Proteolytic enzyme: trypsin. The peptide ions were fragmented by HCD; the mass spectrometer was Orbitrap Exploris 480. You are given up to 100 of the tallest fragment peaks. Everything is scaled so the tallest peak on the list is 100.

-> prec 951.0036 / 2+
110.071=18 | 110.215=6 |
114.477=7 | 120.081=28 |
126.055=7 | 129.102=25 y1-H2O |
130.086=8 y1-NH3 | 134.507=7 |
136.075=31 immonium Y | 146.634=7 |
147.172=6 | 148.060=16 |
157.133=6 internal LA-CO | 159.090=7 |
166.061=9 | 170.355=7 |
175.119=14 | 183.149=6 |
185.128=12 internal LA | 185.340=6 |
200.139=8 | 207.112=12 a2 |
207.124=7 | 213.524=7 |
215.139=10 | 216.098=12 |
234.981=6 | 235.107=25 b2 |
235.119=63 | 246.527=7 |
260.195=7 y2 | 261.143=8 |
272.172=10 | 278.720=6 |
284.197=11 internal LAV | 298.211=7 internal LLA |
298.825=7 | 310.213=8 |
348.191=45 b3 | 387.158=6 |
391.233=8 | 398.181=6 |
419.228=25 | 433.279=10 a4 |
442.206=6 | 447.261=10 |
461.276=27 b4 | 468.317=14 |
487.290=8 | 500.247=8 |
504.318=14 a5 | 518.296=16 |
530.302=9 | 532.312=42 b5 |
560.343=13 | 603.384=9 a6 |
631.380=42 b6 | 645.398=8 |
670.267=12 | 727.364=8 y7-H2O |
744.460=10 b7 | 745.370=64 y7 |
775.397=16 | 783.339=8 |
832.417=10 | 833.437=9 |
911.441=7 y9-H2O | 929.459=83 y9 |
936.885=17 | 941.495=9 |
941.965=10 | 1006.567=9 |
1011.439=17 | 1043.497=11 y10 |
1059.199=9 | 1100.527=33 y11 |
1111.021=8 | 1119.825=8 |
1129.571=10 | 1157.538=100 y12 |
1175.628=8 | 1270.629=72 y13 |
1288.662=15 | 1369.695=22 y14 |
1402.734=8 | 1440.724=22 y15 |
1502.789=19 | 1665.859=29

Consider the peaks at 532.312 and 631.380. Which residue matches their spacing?
Gap 99.068: valine (V), residue mass 99.068.

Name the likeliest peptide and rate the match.
  AYLLAVLGGNPSPSADDIK [99%]

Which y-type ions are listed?
y2, y7, y9, y10, y11, y12, y13, y14 and y15.